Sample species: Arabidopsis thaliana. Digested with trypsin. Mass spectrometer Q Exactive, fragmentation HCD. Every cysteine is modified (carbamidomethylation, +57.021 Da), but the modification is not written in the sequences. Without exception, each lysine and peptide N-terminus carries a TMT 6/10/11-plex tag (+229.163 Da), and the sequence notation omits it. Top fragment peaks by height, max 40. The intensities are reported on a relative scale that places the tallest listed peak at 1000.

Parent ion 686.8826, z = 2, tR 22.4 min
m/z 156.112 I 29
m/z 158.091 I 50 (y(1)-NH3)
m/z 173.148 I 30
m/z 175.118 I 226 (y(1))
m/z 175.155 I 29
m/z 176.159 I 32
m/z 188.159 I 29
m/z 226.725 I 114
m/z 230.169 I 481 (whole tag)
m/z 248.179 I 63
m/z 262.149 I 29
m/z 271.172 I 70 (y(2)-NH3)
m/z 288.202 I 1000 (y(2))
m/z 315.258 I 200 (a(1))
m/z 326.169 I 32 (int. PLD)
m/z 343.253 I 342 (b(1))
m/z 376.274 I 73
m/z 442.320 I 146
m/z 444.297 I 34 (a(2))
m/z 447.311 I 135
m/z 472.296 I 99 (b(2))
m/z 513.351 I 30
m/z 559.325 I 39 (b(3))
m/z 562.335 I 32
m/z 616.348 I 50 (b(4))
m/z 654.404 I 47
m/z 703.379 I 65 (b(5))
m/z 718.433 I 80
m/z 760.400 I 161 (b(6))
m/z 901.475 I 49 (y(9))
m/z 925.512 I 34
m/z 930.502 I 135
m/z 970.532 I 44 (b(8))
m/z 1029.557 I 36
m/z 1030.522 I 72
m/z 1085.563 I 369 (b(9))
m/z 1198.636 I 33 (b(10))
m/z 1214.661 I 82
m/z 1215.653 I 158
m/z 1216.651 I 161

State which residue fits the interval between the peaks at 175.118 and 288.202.
A residue mass of 113.084, that of leucine or isoleucine (L/I), matches the observed gap of 113.084.

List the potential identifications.
1. IESGSGPLDIR - high, 99%

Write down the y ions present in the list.
y1, y2 and y9.

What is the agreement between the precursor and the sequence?
Calculated m/z 686.8853 implies an error of -4.0 ppm.

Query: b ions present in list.
b1, b2, b3, b4, b5, b6, b8, b9 and b10.